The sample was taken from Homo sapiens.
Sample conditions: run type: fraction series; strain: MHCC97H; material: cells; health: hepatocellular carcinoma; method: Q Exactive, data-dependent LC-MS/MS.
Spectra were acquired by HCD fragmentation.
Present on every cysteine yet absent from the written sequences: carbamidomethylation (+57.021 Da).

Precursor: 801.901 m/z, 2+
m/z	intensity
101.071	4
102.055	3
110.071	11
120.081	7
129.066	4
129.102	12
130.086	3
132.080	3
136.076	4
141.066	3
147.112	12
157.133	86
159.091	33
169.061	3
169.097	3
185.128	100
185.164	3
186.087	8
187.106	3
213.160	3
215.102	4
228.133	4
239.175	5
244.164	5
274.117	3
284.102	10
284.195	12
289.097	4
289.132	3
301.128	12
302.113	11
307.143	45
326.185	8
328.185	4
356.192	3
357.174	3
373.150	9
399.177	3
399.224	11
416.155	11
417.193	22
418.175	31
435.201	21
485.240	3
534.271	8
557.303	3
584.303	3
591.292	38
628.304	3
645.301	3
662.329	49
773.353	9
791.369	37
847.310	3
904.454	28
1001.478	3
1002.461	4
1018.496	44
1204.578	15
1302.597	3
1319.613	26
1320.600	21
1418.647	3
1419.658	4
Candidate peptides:
- ALVDWNLEAGVQCK | 0.99
Chemical formula: C70H111N19O22S; Bonds covered: 12 of 13; Protein: 15-hydroxyprostaglandin dehydrogenase [NAD(+)] (HPGD, P15428); Location: 33-46; Protein's organism: Homo sapiens; Neutral mass: 1601.787 Da; Order not fixed by the main ion series: A1-L2
Annotation: 185.13 b2, 157.13 a2, 662.33 y6, 307.14 y2, 1018.50 y9, 591.29 y5, 791.37 y7, 159.09 immonium W, 418.18 y3-NH3, 904.45 y8, 1319.61 y11, 417.19 y3-H2O, 435.20 y3, 1204.58 y10, 129.10 y1-H2O, 284.20 b3, 147.11 y1, 301.13 internal WN, 399.22 b4, 416.16 internal DWN, 302.11 internal DW, 773.35 y7-H2O, 534.27 y4, 215.10 internal VD, 129.07 internal AG, 328.19 internal LVD, 289.10 internal QC, 228.13 internal NL, 101.07 immonium Q, 130.09 y1-NH3, 274.12 internal DW-CO, 1001.48 y9-NH3, 357.17 internal NLE, 645.30 y6-NH3, 289.13 y2-H2O, 356.19 internal AGVQ, 185.16 internal LV-CO, 213.16 internal LV, 187.11 internal VD-CO, 102.06 immonium E